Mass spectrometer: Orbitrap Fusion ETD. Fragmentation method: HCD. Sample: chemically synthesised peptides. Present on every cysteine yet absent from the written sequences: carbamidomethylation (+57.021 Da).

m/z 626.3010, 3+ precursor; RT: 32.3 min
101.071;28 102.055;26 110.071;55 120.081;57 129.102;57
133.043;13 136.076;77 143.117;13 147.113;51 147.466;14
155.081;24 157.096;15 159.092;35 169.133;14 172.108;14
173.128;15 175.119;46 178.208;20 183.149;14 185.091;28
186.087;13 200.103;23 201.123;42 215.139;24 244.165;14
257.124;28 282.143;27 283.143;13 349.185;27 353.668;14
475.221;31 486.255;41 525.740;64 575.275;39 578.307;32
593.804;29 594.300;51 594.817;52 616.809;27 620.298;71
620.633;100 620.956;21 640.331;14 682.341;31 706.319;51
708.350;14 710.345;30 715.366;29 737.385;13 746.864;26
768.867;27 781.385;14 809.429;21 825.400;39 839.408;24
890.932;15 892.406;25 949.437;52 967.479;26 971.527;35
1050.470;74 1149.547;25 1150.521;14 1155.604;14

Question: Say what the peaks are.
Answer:
175.12,y1
349.19,y3
706.32,y6
353.67,y6^2
892.41,y7
949.44,y8
475.22,y8^2
1050.47,y9
525.74,y9^2
1149.55,y10
575.28,y10^2
682.34,y12^2
746.86,y13^2
839.41,y15^2
200.10,b2
257.12,b3
710.35,b7-18
809.43,b8-18
967.48,b10-18
101.07,a1
172.11,a2
620.30,parent-18^3
620.63,parent-17^3
173.13,internal VT-28
186.09,internal GQ
201.12,internal VT
215.14,internal TL
102.06,immonium E
110.07,immonium H
136.08,immonium Y
159.09,immonium W

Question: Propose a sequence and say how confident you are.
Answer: {"QAGQETLVTGWGYHSSR": "firm"}

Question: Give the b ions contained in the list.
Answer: b2 and b3.

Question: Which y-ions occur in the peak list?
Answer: y1, y3, y6, y7, y8, y9, y10, y12, y13 and y15.